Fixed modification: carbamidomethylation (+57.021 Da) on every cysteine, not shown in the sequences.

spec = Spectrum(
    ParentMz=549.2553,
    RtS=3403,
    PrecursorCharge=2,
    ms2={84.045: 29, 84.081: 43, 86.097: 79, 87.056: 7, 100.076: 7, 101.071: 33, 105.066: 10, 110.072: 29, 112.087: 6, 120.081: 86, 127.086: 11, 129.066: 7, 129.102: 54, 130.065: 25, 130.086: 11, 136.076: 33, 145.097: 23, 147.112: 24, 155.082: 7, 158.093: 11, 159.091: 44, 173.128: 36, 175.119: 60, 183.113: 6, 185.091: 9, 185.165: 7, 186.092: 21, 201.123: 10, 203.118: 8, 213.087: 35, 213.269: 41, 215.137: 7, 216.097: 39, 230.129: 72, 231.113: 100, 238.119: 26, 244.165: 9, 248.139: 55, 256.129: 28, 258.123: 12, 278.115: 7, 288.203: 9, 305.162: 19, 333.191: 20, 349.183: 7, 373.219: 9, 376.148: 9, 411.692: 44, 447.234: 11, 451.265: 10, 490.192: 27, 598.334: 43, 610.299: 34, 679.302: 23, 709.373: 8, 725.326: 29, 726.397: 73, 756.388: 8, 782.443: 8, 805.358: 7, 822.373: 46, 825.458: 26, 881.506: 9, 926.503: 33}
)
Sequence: QFPDYNWK
Est. probability: 0.99
Other possibilities: none
Modifications: none; Monoisotopic mass: 1096.4978 Da; Precursor mass error: -1.6 ppm; Matched intensity: 39%; Bonds covered: 6 of 7; Protein's organism: Dreissena polymorpha; Precursor neutral mass: 1096.496 Da; Residues the ladder does not order: Q1-F2
Assignments: 147.112 [y1+]; 333.191 [y2+]; 447.234 [y3+]; 610.299 [y4+]; 725.326 [y5+]; 822.373 [y6+]; 411.692 [y6++]; 129.102 [y1-H2O+]; 130.086 [y1-NH3+]; 805.358 [y6-NH3+]; 258.123 [b2-H2O+]; 101.071 [a1+]; 248.139 [a2+]; 376.148 [internal PDY]; 490.192 [internal PDYN]; 84.045 [imm Q-NH3]; 84.081 [imm K-NH3]; 87.056 [imm N]; 120.081 [imm F]; 136.076 [imm Y]; 159.091 [imm W]
Apparently also in the isolation window: ATTVQFYLR, 2+, precursor 549.80. Ions: 175.119 [y1+]; 288.203 [y2+]; 451.265 [y3+]; 598.334 [y4+]; 726.397 [y5+]; 825.458 [y6+]; 926.503 [y7+]

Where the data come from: Taxonomy: Dreissena polymorpha. Digested with trypsin. Instrument used: Q Exactive HF.